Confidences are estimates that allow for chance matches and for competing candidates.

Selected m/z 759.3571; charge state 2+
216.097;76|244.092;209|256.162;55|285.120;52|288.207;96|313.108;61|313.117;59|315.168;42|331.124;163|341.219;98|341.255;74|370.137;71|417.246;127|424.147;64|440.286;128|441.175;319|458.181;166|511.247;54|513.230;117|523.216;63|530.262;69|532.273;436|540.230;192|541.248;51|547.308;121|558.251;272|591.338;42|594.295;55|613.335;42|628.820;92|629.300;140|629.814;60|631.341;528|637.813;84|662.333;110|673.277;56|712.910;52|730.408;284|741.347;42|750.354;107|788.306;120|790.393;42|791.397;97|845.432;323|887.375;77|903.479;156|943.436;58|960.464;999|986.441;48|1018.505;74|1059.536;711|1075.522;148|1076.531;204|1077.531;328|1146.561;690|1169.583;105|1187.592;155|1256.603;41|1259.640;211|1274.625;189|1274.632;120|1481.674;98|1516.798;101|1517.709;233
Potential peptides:
- DGASQVDDVVDEIR (very high, 99%)
Mods: none
Monoisotopic mass: 1516.7005 Da
Precursor mass error: -0.6 ppm
Intensity explained: 61%
Backbone bonds with an ion: 10 of 13
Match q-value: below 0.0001
Species: Caulobacter vibrioides
Observed mass: 1516.700 Da
Peak identities:
216.097;76 a3|244.092;209 b3|256.162;55 none|285.120;52 none|288.207;96 y2|313.108;61 none|313.117;59 b4-H2O|315.168;42 internal-SQV|331.124;163 b4|341.219;98 none|341.255;74 none|370.137;71 none|417.246;127 y3|424.147;64 none|440.286;128 none|441.175;319 b5-H2O|458.181;166 none|511.247;54 none|513.230;117 none|523.216;63 none|530.262;69 y9++|532.273;436 y4|540.230;192 none|541.248;51 none|547.308;121 none|558.251;272 b6|591.338;42 none|594.295;55 y10++|613.335;42 y5-H2O|628.820;92 none|629.300;140 y11-NH3++|629.814;60 none|631.341;528 y5|637.813;84 y11++|662.333;110 none|673.277;56 b7|712.910;52 none|730.408;284 y6|741.347;42 none|750.354;107 p-H2O++|788.306;120 b8|790.393;42 none|791.397;97 none|845.432;323 y7|887.375;77 b9|903.479;156 none|943.436;58 y8-NH3|960.464;999 y8|986.441;48 b10|1018.505;74 none|1059.536;711 y9|1075.522;148 none|1076.531;204 none|1077.531;328 none|1146.561;690 none|1169.583;105 y10-H2O|1187.592;155 y10|1256.603;41 y11-H2O|1259.640;211 none|1274.625;189 y11|1274.632;120 none|1481.674;98 none|1516.798;101 none|1517.709;233 p
Further peaks fit a co-eluting peptide: VGVIAGDLQDAESLK, charge 2, m/z 757.91; its peaks: 440.286 -> b5, 547.308 -> y5, 662.333 -> y6, 790.393 -> y7, 903.479 -> y8, 1018.505 -> y9, 1075.522 -> y10, 1146.561 -> y11, 1259.640 -> y12

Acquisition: Biological source: Caulobacter vibrioides NA1000. Recorded for this sample: strain: NA1000; material: whole cells. Proteolytic enzyme: trypsin. Spectrometer: timsTOF Pro.